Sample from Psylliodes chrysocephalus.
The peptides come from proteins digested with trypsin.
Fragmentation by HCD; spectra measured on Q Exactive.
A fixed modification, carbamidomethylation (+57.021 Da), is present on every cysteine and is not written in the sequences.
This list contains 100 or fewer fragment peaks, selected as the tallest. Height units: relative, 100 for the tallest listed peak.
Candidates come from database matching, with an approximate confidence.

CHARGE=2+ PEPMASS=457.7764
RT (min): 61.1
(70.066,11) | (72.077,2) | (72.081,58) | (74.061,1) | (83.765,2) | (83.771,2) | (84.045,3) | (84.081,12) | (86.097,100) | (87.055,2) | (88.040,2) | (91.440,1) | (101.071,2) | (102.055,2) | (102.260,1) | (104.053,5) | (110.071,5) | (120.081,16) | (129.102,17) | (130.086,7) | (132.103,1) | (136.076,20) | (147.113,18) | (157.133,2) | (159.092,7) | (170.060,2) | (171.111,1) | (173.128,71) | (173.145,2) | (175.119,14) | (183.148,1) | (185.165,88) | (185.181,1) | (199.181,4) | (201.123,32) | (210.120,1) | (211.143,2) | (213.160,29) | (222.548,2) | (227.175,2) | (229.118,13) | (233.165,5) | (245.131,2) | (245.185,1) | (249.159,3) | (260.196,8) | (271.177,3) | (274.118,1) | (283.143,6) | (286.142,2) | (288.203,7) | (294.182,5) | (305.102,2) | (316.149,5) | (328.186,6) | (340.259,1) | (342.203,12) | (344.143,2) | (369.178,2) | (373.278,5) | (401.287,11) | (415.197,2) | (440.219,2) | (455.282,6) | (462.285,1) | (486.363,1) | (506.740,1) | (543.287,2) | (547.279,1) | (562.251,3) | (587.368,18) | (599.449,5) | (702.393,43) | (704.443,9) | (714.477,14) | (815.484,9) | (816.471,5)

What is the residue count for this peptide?
7 residues in total.

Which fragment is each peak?
* 175.119 = y1 +R
* 288.203 = y2 +L
* 401.287 = y3 +I
* 587.368 = y4 +W
* 702.393 = y5 +D
* 815.484 = y6 +L
* 213.160 = b2 +VL
* 328.186 = b3 +D
* 271.177 = y2-NH3
* 185.165 = a2
* 199.181 = internal IL-CO
* 201.123 = internal LD-CO
* 227.175 = internal IL
* 229.118 = internal LD
* 415.197 = internal LDW
* 72.081 = Imm-V
* 86.097 = Imm-L/I
* 88.040 = Imm-D
* 159.092 = Imm-W

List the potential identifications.
VLDWILR
ID confidence: 99%

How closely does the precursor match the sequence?
With a calculated m/z of 457.7765, the error comes to -0.3 ppm.

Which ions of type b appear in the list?
b2 and b3.

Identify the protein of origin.
Phosphoenolpyruvate carboxykinase [GTP] (PSYICH_LOCUS2945, A0A9P0G9B7), residues 560 to 566.

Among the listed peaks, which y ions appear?
y1, y2, y3, y4, y5 and y6.